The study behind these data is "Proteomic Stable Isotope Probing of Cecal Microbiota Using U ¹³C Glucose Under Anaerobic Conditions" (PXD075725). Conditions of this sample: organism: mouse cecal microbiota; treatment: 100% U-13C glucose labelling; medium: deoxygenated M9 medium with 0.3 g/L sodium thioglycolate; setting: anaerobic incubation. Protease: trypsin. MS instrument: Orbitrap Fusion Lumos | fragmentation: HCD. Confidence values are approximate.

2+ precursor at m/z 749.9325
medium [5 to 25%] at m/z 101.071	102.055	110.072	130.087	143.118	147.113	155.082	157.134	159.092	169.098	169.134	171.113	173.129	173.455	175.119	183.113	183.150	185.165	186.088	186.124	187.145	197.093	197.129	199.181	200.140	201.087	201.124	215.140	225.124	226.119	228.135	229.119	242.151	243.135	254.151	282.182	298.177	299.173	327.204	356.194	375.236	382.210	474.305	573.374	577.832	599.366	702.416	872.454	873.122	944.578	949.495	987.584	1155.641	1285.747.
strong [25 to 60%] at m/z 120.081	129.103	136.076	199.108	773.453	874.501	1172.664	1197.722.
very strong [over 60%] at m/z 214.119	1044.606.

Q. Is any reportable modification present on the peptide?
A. No modification to report.

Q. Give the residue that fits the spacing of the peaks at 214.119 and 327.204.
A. The match is leucine or isoleucine (L/I): gap 113.085, residue mass 113.084.

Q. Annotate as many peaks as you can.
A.
175.119 → y1+ +R
375.236 → y3+ +SL
474.305 → y4+ +V
573.374 → y5+ +V
702.416 → y6+ +E
773.453 → y7+ +A
874.501 → y8+ +T
987.584 → y9+ +L
1044.606 → y10+ +G
1172.664 → y11+ +Q
1285.747 → y12+ +I
214.119 → b2+ +VN
327.204 → b3+ +I
1155.641 → y11-NH3+
577.832 → y11-H2O++
197.093 → b2-NH3+
186.124 → a2+
143.118 → int GL-CO
171.113 → int GL
173.129 → int SL-CO
183.113 → int SL-H2O
186.088 → int QG
187.145 → int LT-CO
197.129 → int LT-H2O
200.140 → int NI-CO
201.087 → int AE
201.124 → int SL
215.140 → int LT
228.135 → int NI
229.119 → int EV
242.151 → int IQ
299.173 → int IQG
356.194 → int NIQ
101.071 → imm(Q)
102.055 → imm(E)

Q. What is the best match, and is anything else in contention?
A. VNIQGLTAEVVSLR (confidence 0.99)

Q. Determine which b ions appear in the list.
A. b2 and b3.

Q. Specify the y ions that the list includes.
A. y1, y3, y4, y5, y6, y7, y8, y9, y10, y11 and y12.